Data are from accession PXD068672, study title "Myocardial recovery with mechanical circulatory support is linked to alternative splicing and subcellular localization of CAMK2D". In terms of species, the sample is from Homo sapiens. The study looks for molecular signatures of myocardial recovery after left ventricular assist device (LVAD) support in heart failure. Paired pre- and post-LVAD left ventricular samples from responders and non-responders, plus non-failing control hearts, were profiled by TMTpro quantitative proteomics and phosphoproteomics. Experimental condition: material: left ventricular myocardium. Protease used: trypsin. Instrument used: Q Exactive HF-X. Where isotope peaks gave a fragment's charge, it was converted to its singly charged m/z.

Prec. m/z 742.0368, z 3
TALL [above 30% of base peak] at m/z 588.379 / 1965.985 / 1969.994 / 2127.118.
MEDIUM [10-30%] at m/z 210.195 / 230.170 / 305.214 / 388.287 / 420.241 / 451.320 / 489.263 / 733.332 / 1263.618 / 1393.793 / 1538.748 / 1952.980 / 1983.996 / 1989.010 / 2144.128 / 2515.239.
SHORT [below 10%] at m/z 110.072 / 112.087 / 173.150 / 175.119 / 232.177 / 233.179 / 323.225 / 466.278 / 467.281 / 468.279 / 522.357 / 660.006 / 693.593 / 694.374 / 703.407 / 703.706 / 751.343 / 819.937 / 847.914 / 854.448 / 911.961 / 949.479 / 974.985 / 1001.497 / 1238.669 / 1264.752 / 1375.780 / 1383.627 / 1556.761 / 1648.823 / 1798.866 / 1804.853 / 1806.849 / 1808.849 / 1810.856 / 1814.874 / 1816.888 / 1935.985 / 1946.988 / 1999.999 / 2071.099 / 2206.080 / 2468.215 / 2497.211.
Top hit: (tmtpro)-DS(ph)EDEK(tmtpro)EDHK(tmtpro) [high]
Molecular formula: C72[13C]21H150N17[15N]6O36P | Precursor error: +0.3 ppm | Explained intensity: 24% | Bonds covered: 6 of 9 | Source protein: Nuclear ubiquitous casein and cyclin-dependent kinase substrate 1 (NUCKS1, Q9H1E3) | Position in protein: 78-87 | Measured neutral mass: 2223.089 Da | Stretches of unproven order: S2-D4, K6-E7
Identified fragments:
ion	m/z
y2	588.379
y1	451.320
whole tag	305.214
b1	420.241
b8-H3PO4	1538.748
y6	1393.793
b2-H3PO4	489.263
b4-H3PO4	733.332
y9	1804.853
y3	703.407
Imm-H	110.072
y5	1264.752
y6-H2O	1375.780